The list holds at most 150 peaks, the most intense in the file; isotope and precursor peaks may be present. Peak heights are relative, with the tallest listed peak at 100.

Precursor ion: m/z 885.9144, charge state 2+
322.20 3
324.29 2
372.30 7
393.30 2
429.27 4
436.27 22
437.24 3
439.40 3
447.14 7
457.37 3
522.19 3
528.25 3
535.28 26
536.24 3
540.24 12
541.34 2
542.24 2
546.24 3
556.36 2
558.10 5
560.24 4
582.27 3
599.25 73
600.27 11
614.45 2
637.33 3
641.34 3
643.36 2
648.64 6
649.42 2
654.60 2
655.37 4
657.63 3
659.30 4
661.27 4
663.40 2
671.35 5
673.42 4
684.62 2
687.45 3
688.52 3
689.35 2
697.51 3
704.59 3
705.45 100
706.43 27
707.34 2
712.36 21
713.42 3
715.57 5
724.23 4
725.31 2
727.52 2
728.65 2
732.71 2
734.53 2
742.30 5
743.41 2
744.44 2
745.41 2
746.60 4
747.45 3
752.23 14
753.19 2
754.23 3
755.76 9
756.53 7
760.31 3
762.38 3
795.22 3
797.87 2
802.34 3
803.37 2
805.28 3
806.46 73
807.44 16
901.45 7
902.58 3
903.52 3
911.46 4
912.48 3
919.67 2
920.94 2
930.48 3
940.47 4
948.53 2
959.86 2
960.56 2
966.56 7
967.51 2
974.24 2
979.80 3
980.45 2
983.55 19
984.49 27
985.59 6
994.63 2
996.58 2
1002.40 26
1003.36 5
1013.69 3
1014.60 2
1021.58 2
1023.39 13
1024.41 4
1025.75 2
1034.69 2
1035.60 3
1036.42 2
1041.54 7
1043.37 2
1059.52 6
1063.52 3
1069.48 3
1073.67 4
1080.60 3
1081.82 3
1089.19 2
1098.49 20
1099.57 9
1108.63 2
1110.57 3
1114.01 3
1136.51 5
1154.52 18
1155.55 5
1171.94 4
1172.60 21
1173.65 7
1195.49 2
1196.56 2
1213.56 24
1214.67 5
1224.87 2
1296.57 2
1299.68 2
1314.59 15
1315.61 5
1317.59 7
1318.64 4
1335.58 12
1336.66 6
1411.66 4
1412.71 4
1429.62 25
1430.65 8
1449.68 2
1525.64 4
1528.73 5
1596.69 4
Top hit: ELVDTDDLTGLYNM[Oxidation]R
Probability: 0.99
Modified residues: oxidation on M14; Bonds covered: 13 of 14; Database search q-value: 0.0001; Neutral mass: 1769.814 Da; Order not shown by the fragments: E1-L2
Fragment annotation: 322.20 is y2 | 429.27 is a4 | 436.27 is y3 | 437.24 is y3 13C | 540.24 is b5-H2O | 541.34 is b5-H2O 13C | 582.27 is y4-NH3 | 599.25 is y4 | 600.27 is y4 13C | 655.37 is b6-H2O | 712.36 is y5 | 713.42 is y5 13C | 755.76 is y13-H2O^2 | 901.45 is b8 | 902.58 is b8 13C | 983.55 is y8 | 984.49 is b9-H2O | 985.59 is b9-H2O 13C | 1002.40 is b9 | 1003.36 is b9 13C | 1041.54 is b10-H2O | 1059.52 is b10 | 1080.60 is y9-H2O | 1098.49 is y9 | 1099.57 is y9 13C | 1154.52 is b11-H2O | 1155.55 is b11-H2O 13C | 1172.60 is b11 | 1173.65 is b11 13C | 1195.49 is y10-H2O | 1196.56 is y10-NH3 | 1213.56 is y10 | 1214.67 is y10 13C | 1296.57 is y11-H2O | 1314.59 is y11 | 1315.61 is y11 13C | 1317.59 is b12-H2O | 1318.64 is b12-H2O 13C | 1335.58 is b12 | 1336.66 is b12 13C | 1411.66 is y12-H2O | 1429.62 is y12 | 1430.65 is y12 13C | 1449.68 is b13 | 1528.73 is y13 | 1596.69 is b14

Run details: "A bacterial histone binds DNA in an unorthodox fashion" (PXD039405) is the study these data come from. The proteins had been digested by trypsin. Peptide fragmentation: CID. Fragment masses are of low resolution, good to about 0.5 m/z.